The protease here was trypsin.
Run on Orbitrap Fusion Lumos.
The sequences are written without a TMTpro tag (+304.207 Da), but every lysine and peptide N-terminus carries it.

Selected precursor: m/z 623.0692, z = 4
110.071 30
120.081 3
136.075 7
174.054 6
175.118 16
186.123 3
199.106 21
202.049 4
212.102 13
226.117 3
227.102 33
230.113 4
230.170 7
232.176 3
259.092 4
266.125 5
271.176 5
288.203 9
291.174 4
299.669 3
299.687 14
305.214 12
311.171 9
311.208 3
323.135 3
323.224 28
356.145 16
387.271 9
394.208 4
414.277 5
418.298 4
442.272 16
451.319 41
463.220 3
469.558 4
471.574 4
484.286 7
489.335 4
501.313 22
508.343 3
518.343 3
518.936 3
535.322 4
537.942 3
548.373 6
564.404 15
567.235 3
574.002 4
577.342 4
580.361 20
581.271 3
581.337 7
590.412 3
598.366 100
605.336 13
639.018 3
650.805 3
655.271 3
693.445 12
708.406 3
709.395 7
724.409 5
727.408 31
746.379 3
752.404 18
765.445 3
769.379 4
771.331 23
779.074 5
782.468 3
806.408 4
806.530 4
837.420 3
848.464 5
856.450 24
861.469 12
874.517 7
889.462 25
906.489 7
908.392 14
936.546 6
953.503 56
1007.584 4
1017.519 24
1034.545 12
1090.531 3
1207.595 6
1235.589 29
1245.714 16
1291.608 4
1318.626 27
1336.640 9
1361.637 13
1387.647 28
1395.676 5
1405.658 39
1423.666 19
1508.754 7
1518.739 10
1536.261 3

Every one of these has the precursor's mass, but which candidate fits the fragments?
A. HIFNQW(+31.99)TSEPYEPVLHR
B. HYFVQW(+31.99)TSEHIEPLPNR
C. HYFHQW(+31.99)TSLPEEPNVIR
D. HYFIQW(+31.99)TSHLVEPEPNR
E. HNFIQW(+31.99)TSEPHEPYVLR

(C)
Number of matched b and y ions: 2 for A, 4 for B, 17 for C, 5 for D and 4 for E.

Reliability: 90%
Explained peaks: immonium H (110.07), immonium F (120.08), immonium Y (136.08), y1 (175.12), internal PE-CO (199.11), internal PN (212.10), internal PE (227.10), internal EE (259.09), internal HQ (266.13), y2-NH3 (271.18), y2 (288.20), y5-NH3++ (291.17), y5++ (299.69), whole tag (305.21), internal PNV (311.17), internal PEE (356.15), y3 (387.27), a1 (414.28), b1 (442.27), y4-NH3 (484.29), y4 (501.31), a2 (577.34), y5-NH3 (581.34), y5 (598.37), b2 (605.34), y6-H2O (709.40), a3 (724.41), y6 (727.41), b3 (752.40), y7 (856.45), a4 (861.47), b4 (889.46), y8 (953.50), b5 (1017.52), a6 (1207.60), b6 (1235.59), b7-H2O (1318.63), b7 (1336.64), a8 (1395.68), b8-H2O (1405.66), b8 (1423.67), b9-H2O (1518.74)